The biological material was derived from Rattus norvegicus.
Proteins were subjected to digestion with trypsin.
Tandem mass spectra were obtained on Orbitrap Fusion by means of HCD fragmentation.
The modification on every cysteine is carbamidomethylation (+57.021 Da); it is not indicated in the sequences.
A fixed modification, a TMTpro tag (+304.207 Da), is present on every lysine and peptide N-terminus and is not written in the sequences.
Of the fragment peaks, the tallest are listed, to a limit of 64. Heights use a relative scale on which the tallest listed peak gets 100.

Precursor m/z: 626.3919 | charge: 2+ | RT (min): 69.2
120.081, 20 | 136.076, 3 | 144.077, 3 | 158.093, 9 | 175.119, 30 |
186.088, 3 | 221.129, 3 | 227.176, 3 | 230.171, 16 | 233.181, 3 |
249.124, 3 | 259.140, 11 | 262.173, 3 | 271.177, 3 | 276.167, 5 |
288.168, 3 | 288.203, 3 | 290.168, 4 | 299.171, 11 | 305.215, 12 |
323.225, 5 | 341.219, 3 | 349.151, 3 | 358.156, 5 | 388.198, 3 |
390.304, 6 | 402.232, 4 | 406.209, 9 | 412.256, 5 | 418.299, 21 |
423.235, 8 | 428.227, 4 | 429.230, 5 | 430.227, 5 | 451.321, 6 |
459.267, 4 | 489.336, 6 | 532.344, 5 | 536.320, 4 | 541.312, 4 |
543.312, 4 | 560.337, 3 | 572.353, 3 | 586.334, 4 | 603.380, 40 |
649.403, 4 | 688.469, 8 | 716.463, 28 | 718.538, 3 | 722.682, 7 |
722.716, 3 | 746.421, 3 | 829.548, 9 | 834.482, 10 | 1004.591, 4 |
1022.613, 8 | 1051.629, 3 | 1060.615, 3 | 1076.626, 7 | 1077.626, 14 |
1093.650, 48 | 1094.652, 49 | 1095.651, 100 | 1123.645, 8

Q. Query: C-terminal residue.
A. It is arginine (R).

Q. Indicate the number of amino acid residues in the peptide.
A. Number of residues: 8.

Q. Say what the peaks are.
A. 120.081 -> imm. F; 158.093 -> y1-NH3; 175.119 -> y1; 259.140 -> y2-NH3; 276.167 -> y2; 299.171 -> internal ANI; 305.215 -> intact tag; 341.219 -> internal NIL; 390.304 -> a1; 406.209 -> y3-NH3; 412.256 -> internal ANIL; 418.299 -> b1; 423.235 -> y3; 489.336 -> b2; 536.320 -> y4; 603.380 -> b3; 649.403 -> y5; 688.469 -> a4; 716.463 -> b4; 746.421 -> y6-NH3; 829.548 -> b5; 834.482 -> y7

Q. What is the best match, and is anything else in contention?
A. LANILFTR - confident, 99%

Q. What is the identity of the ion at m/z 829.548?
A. The peak at m/z 829.548 comes from b5, that is, the first 5 residues (LANIL), charge 1+.

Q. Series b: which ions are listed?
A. b1, b2, b3, b4 and b5.